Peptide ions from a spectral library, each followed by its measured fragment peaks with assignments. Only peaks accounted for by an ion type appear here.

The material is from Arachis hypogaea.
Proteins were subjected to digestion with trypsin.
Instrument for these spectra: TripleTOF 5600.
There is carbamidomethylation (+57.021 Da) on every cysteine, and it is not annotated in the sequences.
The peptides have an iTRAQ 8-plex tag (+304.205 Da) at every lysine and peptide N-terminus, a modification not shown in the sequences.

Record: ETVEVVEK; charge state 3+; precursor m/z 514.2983
<pre>
305.208=195 tag ion
434.250=609 b1+
451.318=912 y1+
517.293=408 b2-H2O+
535.297=454 b2+
562.342=427 y2-H2O+
580.361=698 y2+
634.365=522 b3+
679.417=390 y3+
735.415=220 a4+
763.404=999 b4+
778.483=137 y4+
862.478=431 b5+
</pre>
Confidence: 99%

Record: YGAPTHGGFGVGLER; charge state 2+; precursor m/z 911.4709
<pre>
136.075=115 immonium Y
175.120=232 y1+
305.210=299 tag ion
440.287=232 a1+
468.271=232 b1+
525.298=249 b2+
568.339=214 a3+
596.323=865 b3+
630.348=136 y6+
794.424=98 b5+
834.445=174 y8+
891.463=449 y9+
902.481=179 precursor-H2O++
931.484=180 b6+
1028.547=169 y10+
1226.618=633 y12+
1297.669=232 y13+
1354.699=999 y14+
1647.831=147 b14+
</pre>
Confidence: 99%

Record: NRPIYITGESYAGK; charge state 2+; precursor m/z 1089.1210
<pre>
305.212=832 tag ion
419.258=347 b1+
451.307=467 y1+
508.328=999 y2+
558.328=711 b2-NH3+
575.352=553 b2+
579.376=659 y3+
709.386=347 b10-H2O++
768.475=434 b4-NH3+
785.484=308 b4+
829.455=544 y5+
948.542=385 b5+
1080.096=501 precursor-H2O++
1116.576=560 y8+
1144.698=320 b7-H2O+
1162.680=522 b7+
1348.737=543 b9+
1392.747=242 y10+
1435.779=290 b10+
</pre>
Confidence: 99%